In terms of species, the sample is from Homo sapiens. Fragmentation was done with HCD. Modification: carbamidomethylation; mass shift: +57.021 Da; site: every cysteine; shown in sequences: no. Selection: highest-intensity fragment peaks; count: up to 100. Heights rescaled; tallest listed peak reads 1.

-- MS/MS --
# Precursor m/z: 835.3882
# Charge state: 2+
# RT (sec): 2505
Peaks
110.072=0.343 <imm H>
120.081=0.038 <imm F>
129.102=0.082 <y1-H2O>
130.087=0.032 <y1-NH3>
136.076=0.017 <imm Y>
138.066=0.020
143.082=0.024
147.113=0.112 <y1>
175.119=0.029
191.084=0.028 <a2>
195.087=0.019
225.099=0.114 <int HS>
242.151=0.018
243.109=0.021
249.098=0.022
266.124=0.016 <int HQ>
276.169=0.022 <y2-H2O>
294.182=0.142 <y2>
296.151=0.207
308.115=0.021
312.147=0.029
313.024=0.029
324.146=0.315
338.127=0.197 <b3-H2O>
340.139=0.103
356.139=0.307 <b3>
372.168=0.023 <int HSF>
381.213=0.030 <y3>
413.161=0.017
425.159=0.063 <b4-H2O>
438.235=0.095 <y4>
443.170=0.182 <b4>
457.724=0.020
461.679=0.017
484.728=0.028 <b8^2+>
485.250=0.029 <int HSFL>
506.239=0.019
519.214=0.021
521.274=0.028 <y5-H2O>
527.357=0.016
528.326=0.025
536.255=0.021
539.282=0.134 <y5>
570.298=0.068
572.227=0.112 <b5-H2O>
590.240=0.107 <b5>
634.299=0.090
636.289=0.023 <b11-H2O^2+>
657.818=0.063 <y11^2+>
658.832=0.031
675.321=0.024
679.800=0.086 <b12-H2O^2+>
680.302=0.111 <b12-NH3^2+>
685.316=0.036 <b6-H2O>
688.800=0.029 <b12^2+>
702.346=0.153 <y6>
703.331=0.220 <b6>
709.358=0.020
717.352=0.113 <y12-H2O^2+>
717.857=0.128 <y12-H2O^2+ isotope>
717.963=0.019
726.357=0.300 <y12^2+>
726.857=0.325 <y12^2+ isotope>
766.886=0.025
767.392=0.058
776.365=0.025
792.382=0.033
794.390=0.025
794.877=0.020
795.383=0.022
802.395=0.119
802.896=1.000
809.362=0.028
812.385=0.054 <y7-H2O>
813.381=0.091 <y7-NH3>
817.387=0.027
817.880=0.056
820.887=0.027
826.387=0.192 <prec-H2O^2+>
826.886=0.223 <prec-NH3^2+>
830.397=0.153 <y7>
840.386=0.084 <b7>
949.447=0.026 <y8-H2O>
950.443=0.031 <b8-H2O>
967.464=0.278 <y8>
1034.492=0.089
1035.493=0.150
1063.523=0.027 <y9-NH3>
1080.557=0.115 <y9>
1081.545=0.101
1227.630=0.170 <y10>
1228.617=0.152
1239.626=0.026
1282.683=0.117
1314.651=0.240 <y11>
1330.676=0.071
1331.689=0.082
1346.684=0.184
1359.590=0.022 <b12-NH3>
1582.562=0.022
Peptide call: SMHSFLHQYTGSFK - 0.90
Calculated monoisotopic mass: 1668.7719 Da | Intensity explained: 60% | Species: Homo sapiens | Precursor neutral mass: 1668.762 Da | Order not fixed by the main ion series: S1-M2